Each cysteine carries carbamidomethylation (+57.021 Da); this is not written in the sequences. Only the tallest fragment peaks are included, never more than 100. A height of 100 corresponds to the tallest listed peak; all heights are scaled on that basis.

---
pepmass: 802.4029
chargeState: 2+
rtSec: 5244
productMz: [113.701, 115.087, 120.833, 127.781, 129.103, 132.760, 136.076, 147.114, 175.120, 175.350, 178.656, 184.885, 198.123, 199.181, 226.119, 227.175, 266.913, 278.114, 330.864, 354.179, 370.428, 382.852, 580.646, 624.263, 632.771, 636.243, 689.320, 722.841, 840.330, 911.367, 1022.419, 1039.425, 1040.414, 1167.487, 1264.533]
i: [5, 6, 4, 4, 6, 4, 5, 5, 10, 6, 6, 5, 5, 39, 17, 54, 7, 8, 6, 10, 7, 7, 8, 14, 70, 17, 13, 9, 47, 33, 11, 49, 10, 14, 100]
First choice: LLLPQQAGFGECDR
P(correct): 99%
Formula: C69H110N20O22S | Monoisotopic mass: 1602.7824 Da | Mass error: +5.5 ppm | Bond coverage: 8 of 13 | From protein: Endonuclease domain-containing 1 protein (Endod1, Q8C522)
Annotated peaks: y1 at 175.120 | y5 at 636.243 | y7 at 840.330 | y8 at 911.367 | y9 at 1039.425 | y10 at 1167.487 | y11 at 1264.533 | y11²⁺ at 632.771 | y12²⁺ at 689.320 | b2 at 227.175 | y11-NH3²⁺ at 624.263 | a2 at 199.181 | int PQ-CO at 198.123 | int PQ at 226.119 | int PQQ at 354.179

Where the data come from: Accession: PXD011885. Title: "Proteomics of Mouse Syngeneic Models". Sample: Mus musculus. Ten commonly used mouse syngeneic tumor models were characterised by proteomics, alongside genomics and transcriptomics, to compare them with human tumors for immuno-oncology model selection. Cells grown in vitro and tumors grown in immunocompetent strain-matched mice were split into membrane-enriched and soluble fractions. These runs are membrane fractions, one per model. Experimental condition: strain: EL4; tumor type: T cell lymphoma; extract: membrane-enriched fraction. Peptides were generated by digestion with trypsin. Setup: Q Exactive, HCD.